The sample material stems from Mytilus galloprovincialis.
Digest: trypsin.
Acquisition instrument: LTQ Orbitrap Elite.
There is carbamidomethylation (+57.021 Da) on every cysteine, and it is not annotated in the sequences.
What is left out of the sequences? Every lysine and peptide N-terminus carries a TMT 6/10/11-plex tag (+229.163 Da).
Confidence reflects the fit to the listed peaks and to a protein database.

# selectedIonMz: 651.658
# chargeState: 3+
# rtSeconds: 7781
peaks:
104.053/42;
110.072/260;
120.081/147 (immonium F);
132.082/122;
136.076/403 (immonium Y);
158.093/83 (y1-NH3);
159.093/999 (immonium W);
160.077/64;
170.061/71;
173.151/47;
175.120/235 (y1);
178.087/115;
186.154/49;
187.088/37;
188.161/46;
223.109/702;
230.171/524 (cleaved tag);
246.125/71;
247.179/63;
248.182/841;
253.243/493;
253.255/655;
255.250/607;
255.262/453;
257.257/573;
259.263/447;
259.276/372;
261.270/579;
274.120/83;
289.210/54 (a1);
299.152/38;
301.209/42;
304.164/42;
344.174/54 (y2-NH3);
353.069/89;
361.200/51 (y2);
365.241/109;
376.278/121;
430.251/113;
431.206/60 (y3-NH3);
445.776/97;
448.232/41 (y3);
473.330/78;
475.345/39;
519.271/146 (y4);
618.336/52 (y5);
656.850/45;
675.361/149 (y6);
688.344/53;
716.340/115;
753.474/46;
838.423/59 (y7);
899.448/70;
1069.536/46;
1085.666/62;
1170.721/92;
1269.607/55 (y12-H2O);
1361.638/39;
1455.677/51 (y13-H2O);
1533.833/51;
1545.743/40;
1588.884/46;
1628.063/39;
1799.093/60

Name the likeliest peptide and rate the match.
SYWGFSGTYGVASWR
Confidence in the match: high

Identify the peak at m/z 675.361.
You are looking at y6 at m/z 675.361, which corresponds to the last 6 residues (GVASWR), charge 1+.